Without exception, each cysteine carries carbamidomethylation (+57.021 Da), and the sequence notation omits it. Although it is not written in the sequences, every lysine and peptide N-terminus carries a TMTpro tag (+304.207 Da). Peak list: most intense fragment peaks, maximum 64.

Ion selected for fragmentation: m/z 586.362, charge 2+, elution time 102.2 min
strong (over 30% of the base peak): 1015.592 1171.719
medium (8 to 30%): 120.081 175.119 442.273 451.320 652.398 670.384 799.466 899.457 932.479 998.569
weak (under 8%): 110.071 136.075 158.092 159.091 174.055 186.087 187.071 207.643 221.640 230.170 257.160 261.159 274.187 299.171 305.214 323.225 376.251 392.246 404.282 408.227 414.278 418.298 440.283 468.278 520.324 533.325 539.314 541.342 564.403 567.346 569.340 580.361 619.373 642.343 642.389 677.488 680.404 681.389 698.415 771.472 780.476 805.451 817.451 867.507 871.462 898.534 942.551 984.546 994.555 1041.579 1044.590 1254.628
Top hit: SFLFVVR
Reliability: 99%
Other candidates: n/a
PTMs: only the fixed ones
Bonds covered: 6 of 6
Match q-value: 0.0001
From protein: Plasminogen activator inhibitor 1 (Serpine1, P22777)
Protein positions: 380-386
Organism: Mus musculus
Measured neutral mass: 1170.709 Da
Ions assigned:
120.081: immonium F
158.092: y1-NH3
175.119: y1
257.160: y2-NH3
274.187: y2
305.214: tag ion
392.246: b1
520.324: y4
539.314: b2
652.398: b3
771.472: a4
780.476: y6
799.466: b4
898.534: b5
1171.719: p

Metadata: The material is from Mus musculus. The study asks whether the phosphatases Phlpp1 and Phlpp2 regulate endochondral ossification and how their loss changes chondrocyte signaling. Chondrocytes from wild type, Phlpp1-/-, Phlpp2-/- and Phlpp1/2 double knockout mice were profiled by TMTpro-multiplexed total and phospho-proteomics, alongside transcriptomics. The sample: material: chondrocytes; extract: total protein (unenriched); fraction: 12. The enzyme used for digestion was trypsin. Which instrument? Orbitrap Fusion Lumos.